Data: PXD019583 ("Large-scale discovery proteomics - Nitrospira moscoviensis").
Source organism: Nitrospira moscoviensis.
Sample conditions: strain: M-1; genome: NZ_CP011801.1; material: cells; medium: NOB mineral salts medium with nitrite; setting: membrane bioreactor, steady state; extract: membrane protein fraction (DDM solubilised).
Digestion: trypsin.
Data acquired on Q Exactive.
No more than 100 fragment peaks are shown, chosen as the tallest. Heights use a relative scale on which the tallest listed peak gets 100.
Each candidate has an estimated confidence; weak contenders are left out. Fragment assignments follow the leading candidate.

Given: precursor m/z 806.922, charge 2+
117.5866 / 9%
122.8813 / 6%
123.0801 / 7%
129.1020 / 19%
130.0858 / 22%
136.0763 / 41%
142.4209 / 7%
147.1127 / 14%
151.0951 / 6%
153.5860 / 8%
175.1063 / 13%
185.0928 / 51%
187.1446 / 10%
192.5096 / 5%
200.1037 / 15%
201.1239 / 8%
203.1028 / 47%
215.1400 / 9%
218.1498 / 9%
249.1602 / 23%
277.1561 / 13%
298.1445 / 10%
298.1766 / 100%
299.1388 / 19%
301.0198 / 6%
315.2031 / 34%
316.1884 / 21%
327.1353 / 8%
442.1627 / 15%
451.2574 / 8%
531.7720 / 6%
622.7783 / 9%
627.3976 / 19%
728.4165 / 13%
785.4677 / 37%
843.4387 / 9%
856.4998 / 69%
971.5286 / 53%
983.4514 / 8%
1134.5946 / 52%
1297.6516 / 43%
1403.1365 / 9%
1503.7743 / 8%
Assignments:
y1 +K	147.1127
y2 +A	218.1498
y3 +P	315.2031
y6 +GRV	627.3976
y8 +GT	785.4677
y9 +A	856.4998
y10 +D	971.5286
y11 +Y	1134.5946
y12 +Y	1297.6516
b2 +TT	203.1028
b3 +I	316.1884
y1-H2O	129.1020
y1-NH3	130.0858
y2-NH3	201.1239
b2-H2O	185.0928
b3-H2O	298.1766
a2	175.1063
internal TI-CO	187.1446
internal TI	215.1400
internal IY-CO	249.1602
internal IY	277.1561
internal YY-CO	299.1388
internal YY	327.1353
internal YYD	442.1627
imm. Y	136.0763
Matches:
1) TTIYYDAGTGRVPAK, very strong, 99%
Molecular formula: C72H113N19O23
Matched intensity: 84%
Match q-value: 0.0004
Measured neutral mass: 1611.829 Da
Stretches of unproven order: G8-T9, G10-V12